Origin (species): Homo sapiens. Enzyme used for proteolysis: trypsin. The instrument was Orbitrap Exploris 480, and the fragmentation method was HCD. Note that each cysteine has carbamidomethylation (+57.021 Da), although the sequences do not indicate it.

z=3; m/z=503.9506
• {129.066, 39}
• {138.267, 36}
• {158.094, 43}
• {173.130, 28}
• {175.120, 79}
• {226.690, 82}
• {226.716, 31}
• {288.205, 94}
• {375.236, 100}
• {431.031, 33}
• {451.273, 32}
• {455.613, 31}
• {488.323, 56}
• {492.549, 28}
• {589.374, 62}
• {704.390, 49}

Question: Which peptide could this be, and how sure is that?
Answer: VTHLLNQDTLTVR (0.99)

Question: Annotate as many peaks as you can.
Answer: y1-NH3+ 158.094, a2+ 173.130, y1+ 175.120, y3+ 375.236, b4+ 451.273, y4+ 488.323, y5+ 589.374, y6+ 704.390

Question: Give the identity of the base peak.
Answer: The m/z 375.236 peak is y3+, meaning the last 3 residues (TVR), charge 1+.

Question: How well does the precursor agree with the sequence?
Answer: Theoretical m/z = 503.9510, thus error = -0.7 ppm.

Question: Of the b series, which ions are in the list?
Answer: b4.

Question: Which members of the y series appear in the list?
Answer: y1, y3, y4, y5 and y6.